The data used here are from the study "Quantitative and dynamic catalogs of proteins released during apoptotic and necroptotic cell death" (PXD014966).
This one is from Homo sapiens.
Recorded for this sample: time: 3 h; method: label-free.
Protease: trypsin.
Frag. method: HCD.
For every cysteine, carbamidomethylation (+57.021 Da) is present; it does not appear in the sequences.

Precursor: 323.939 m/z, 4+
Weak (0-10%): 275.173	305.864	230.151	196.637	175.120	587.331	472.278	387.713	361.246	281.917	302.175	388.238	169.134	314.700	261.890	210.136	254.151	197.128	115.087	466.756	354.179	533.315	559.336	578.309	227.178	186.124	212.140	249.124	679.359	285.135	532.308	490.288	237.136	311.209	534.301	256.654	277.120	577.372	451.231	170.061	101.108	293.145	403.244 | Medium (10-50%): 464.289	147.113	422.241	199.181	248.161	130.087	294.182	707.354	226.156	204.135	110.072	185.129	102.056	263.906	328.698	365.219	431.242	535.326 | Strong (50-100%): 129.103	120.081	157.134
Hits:
* PKPPVHFEITK (almost certain)
Modifications: none | Chemical formula: C62H97N15O15 | Bonds covered: 7 of 10 | Source protein: Rho GTPase-activating protein 35 (ARHGAP35, Q9NRY4) | Location: 1043-1053 | Protein's organism: Homo sapiens
Fragment annotation: 101.108 is imm. K; 102.056 is imm. E; 110.072 is imm. H; 120.081 is imm. F; 129.103 is y1-H2O; 130.087 is y1-NH3; 147.113 is y1; 226.156 is b2; 230.151 is y2-H2O; 237.136 is y4-NH3++; 248.161 is y2; 294.182 is int. PPV; 328.698 is b6++; 361.246 is y3; 387.713 is y6++; 431.242 is int. PPVH; 466.756 is b8++; 472.278 is y4-H2O; 490.288 is y4; 534.301 is y9++; 578.309 is int. PPVHF; 707.354 is int. PPVHFE